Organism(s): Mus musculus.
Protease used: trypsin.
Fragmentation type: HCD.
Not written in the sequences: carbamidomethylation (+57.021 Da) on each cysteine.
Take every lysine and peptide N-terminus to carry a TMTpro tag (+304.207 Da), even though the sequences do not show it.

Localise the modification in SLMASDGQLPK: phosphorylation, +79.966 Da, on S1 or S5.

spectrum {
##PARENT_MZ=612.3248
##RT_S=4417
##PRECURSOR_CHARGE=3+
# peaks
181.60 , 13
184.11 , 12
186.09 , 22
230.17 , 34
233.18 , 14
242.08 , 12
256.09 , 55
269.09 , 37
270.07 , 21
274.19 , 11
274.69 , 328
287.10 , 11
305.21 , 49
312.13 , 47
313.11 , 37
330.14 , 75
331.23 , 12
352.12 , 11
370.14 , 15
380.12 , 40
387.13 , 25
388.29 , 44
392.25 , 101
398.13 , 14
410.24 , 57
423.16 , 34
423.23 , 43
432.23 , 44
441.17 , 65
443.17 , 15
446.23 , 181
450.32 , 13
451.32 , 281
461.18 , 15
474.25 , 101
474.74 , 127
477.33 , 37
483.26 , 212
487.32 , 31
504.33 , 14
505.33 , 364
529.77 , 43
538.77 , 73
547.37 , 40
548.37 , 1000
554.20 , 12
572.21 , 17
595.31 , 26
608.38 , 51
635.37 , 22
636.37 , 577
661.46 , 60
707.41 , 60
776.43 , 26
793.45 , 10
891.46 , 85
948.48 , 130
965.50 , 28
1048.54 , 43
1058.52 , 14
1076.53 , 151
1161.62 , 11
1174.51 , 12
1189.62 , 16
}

With the modification on S5 there is a fit to b1 at 392.25, b2 at 505.33 and b3 at 636.37; with it on S1 there is not. Localized to S5: SLMAS[+79.9663]DGQLPK.

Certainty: high, 99%
Peak annotations:
  548.37 y2
  636.37 b3
  505.33 b2
  274.69 y2^2+
  451.32 y1
  1076.53 b8-H3PO4
  948.48 b7-H3PO4
  392.25 b1
  891.46 b6-H3PO4
  661.46 y3
  707.41 b4
  608.38 a3
  305.21 whole tag
  477.33 a2
  487.32 b2-H2O
  776.43 b5-H3PO4
  186.09 internal GQ
  1189.62 b9-H3PO4
  1174.51 b8
  331.23 y3^2+